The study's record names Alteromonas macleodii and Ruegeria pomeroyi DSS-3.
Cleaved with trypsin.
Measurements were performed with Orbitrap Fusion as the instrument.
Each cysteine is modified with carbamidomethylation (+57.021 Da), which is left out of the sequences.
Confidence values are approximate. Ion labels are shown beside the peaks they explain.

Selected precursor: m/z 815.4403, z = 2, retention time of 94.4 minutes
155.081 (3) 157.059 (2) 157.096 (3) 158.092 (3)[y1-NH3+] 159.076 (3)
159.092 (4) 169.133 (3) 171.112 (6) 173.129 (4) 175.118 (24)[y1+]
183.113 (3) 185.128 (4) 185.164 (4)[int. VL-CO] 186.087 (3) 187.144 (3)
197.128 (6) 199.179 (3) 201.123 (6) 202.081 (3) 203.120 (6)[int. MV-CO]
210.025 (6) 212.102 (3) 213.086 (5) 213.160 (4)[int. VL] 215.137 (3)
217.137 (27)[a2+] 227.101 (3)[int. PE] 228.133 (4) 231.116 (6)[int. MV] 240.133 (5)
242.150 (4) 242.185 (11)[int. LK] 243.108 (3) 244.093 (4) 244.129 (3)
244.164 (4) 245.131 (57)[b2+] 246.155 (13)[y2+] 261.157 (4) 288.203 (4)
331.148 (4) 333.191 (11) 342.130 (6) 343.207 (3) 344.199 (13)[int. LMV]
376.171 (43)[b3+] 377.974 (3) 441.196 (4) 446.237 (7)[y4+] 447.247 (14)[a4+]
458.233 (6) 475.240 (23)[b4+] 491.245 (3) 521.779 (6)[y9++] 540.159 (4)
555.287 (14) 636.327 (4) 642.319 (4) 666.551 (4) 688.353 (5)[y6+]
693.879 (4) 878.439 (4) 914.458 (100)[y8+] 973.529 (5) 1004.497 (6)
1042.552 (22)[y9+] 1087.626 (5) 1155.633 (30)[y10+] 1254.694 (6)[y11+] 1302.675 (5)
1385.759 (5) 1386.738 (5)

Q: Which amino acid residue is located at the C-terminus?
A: Arginine [R].

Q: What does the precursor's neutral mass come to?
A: It comes to 1628.866 Da, via (m/z − 1.00728) × 2.

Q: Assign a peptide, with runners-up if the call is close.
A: MLMVLKPELEAEAR
Reliability: 99%
Could also be: none

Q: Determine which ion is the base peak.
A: At m/z 914.458: y8+, corresponding to the last 8 residues (PELEAEAR), charge 1+.